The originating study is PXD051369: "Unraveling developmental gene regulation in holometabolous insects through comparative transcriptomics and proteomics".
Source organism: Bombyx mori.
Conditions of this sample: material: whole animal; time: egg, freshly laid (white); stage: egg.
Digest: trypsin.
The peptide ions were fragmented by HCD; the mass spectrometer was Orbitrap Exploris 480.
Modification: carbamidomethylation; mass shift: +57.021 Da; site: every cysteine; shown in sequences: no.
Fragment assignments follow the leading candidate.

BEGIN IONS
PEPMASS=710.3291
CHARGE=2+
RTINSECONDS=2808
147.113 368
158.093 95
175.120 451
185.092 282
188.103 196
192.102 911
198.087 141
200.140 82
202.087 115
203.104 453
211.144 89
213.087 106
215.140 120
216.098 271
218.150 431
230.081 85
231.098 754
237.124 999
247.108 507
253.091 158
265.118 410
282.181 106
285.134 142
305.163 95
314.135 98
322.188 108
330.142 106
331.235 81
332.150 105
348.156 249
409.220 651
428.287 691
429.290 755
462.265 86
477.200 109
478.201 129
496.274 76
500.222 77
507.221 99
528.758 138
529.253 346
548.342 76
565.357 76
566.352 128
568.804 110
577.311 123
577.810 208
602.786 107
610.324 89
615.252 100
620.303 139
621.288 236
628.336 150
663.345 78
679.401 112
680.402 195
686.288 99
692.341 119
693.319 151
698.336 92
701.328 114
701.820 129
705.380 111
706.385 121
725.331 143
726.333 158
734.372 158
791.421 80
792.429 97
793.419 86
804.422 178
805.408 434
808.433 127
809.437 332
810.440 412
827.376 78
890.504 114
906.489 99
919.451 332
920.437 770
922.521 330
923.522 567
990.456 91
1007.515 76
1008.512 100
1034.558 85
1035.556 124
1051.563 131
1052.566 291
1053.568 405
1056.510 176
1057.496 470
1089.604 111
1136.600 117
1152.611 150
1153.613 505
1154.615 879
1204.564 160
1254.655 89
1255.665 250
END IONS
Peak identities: 920.437 y8, 1057.496 y9, 175.120 y1, 805.408 y7, 529.253 y9^2, 216.098 b2, 621.288 y5, 188.103 a2, 1204.564 y10, 734.372 y6, 198.087 b2-H2O, 701.820 precursor-NH3^2, 701.328 precursor-H2O^2, 602.786 y10^2, 615.252 b5, 686.288 b6, 158.093 y1-NH3, 500.222 b4
Likeliest peptide: NTFHDAISETQ(deam)R
Assignment confidence: 95%
Modified residues: deamidation on Q11; Monoisotopic mass: 1418.6426 Da; Intensity explained: 19%; Backbone bonds with an ion: 7 of 11; Species: Bombyx mori; Neutral mass: 1418.644 Da